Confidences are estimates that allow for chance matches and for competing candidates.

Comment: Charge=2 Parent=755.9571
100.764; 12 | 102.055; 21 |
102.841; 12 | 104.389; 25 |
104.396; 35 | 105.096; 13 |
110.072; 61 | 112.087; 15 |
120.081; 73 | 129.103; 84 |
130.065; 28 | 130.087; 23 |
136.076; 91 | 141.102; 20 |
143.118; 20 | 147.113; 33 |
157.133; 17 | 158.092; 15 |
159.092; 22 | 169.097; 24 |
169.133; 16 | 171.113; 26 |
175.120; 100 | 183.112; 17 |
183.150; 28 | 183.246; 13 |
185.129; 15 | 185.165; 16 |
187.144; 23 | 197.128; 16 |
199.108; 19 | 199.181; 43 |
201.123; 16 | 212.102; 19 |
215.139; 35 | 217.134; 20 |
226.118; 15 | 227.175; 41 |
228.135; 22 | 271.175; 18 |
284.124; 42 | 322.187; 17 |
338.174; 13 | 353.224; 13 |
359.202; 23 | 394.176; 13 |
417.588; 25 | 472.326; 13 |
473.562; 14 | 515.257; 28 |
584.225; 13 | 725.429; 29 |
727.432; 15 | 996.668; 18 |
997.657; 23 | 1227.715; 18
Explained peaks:
y(1) 175.12
y(4) 472.33
y(9) 996.67
b(4) 515.26
y(1)-17 158.09
y(2)-17 271.18
imm. R-17 112.09
Best hit: KRDDLQAVIALLR
P(correct): 0.90
PTMs: none; Formula: C66H119N21O19; Precursor mass error: +0.4 ppm; Share of listed intensity explained: 14%; Backbone bonds with an ion: 3 of 12; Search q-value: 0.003; Protein match: Nucleotide-binding protein BB1300 (BB1300, Q7WMU0); Position in protein: 133-145; Species: Bordetella bronchiseptica

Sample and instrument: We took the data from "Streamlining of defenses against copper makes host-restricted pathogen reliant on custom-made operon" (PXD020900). Material from Bordetella bronchiseptica was analysed. Experimental condition: material: cells; medium: Stainer-Scholte medium. The protein sample was treated with trypsin for digestion. Recorded on Q Exactive.